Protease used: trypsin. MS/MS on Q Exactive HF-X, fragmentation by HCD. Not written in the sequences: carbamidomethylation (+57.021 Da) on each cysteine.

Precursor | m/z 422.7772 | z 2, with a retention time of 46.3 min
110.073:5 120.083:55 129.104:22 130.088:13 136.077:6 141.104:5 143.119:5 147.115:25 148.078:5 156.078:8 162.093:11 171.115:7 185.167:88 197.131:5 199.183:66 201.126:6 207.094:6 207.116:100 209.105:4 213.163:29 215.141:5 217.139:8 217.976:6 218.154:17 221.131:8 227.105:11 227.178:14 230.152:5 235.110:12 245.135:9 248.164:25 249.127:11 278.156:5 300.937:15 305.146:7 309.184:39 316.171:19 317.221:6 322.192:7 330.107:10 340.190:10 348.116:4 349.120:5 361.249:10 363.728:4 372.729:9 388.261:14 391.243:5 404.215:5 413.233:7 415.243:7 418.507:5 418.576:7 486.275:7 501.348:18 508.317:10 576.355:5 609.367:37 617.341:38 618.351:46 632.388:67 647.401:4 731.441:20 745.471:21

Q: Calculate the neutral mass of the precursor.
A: In daltons, 843.540, from (m/z − 1.00728) × 2.

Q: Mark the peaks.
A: 147.115: y1 +K, 218.154: y2 +A, 317.221: y3 +V, 388.261: y4 +A, 501.348: y5 +L, 632.388: y6 +M, 745.471: y7 +L, 213.163: b2 +VL, 129.104: y1-H2O, 130.088: y1-NH3, 201.126: y2-NH3, 185.167: a2, 316.171: int MLA, 415.243: int MLAV

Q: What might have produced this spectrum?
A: VLMLAVAK
P(correct): 0.99

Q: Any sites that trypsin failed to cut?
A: The peptide contains none.

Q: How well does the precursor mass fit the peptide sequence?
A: Calculated m/z 422.7699 implies an error of +17.3 ppm.